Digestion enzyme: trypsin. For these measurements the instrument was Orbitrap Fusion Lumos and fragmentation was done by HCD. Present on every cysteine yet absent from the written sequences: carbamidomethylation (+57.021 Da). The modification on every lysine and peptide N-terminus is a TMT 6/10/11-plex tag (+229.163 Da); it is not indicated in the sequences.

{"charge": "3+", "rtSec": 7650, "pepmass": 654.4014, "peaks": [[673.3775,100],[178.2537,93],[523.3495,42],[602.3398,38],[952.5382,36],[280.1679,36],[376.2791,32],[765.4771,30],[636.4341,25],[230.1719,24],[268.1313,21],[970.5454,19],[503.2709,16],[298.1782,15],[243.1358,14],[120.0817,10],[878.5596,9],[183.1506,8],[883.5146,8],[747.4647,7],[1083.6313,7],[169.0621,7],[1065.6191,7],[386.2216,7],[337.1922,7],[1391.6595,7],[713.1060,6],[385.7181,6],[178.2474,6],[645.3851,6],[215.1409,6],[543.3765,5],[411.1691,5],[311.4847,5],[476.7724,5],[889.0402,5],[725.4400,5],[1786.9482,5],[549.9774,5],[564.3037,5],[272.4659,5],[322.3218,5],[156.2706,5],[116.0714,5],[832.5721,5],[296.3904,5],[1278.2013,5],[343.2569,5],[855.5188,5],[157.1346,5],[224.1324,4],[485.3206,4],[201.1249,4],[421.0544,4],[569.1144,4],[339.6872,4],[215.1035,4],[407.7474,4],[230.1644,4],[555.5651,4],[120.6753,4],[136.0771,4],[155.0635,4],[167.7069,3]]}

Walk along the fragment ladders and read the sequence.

For precursor m/z 654.4014 and charge 3+: neutral mass 1960.182 Da.

y series from the C-terminal end, starting value H2O + H+ (19.018):
y1 376.2791: +357.2613 = K(+229.16)
y2 523.3495: +147.0704 = F
y3 636.4341: +113.0846 = L/I
y4 765.4771: +129.0430 = E
y5 878.5596: +113.0825 = L/I
The gap from the last y ion to the whole peptide (MH+) is 1082.63, which corresponds to unidentified residues

The b series goes from the N-terminus, and its starting value is a proton (1.007):
b? 503.2709: +502.2636 = a gap, perhaps C(+57.02) + L/I, or S + W, after taking off the terminal +229.16
b? 602.3398: +99.0689 = V
b? 673.3775: +71.0377 = A
b? 883.5146: +210.1371 = a gap, perhaps L/I + P
b? 970.5454: +87.0308 = S
b? 1083.6313: +113.0859 = L/I

Result: <gap 502.2636>VA<gap 210.1371>SLLELFK, incomplete where a mass is shown. Any L could be I.

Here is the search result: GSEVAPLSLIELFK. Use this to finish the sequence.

502.2636: (+229.16)-GSE, 502.259 by calculation
210.1371: PL, 210.137 by calculation
Whole peptide: calculated 1960.165 Da, measured 1960.182.

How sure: 0.99
Ion assignments: imm(F) 120.0817, int. LS 201.1249, int. IE-CO 215.1409, intact tag 230.1719, int. IE 243.1358, int. PLS-H2O 280.1679, int. PLS 298.1782, y1 376.2791, b3 503.2709, y2 523.3495, b4 602.3398, y3 636.4341, a5 645.3851, b5 673.3775, y4-H2O 747.4647, y4 765.4771, a7 855.5188, y5 878.5596, b7 883.5146, b8-H2O 952.5382, b8 970.5454, b9-H2O 1065.6191, b9 1083.6313